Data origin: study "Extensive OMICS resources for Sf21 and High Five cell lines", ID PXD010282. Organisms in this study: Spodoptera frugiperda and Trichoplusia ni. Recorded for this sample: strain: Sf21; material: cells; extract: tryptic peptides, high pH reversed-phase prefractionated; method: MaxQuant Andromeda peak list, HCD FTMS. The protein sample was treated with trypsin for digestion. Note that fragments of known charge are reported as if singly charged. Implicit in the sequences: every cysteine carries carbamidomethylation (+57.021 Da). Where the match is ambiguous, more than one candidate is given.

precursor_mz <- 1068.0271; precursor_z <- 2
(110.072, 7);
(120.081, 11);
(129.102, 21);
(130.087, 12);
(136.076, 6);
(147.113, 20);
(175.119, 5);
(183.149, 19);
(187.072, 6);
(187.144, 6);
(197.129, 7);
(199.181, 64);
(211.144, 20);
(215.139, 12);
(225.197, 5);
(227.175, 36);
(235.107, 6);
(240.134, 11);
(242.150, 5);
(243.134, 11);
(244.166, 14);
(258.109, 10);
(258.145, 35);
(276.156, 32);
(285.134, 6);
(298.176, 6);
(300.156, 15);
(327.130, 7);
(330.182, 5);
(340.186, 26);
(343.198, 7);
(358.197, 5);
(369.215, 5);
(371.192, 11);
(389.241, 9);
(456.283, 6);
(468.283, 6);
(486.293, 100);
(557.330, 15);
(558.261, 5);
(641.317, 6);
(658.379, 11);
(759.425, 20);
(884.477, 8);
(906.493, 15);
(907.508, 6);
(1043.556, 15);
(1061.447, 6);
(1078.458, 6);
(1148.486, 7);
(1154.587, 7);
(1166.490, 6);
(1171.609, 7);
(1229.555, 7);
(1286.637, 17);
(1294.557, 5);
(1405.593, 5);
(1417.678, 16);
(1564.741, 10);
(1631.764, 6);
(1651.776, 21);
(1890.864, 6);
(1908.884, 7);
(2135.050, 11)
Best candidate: LLEGASFMDQHFTTAPLEK, probability 99%
Modified residues: none
Molecular formula: C96H147N23O30S
Theoretical neutral mass: 2134.0405 Da
Precursor error: -0.4 ppm
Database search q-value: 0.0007
Precursor neutral mass: 2134.040 Da
Order not shown by the fragments: E3-A5
Ions assigned: 110.072 is imm H | 120.081 is imm F | 129.102 is y1-H2O | 130.087 is y1-NH3 | 147.113 is y1 | 183.149 is internal PL-CO | 187.072 is internal EG | 199.181 is a2 | 211.144 is internal PL | 215.139 is internal LE-CO | 227.175 is b2 | 235.107 is internal SF | 243.134 is internal LE | 258.109 is internal EGA | 258.145 is y2-H2O | 276.156 is y2 | 285.134 is internal HF | 300.156 is internal LEG | 340.186 is internal PLE | 371.192 is internal LEGA | 389.241 is y3 | 468.283 is y4-H2O | 486.293 is y4 | 557.330 is y5 | 658.379 is y6 | 759.425 is y7 | 906.493 is y8 | 907.508 is y8 isotope | 1043.556 is y9 | 1154.587 is y10-NH3 | 1171.609 is y10 | 1229.555 is b11 | 1286.637 is y11 | 1417.678 is y12 | 1564.741 is y13 | 1631.764 is b15-H2O | 1651.776 is y14 | 1890.864 is y17-H2O | 1908.884 is y17 | 2135.050 is parent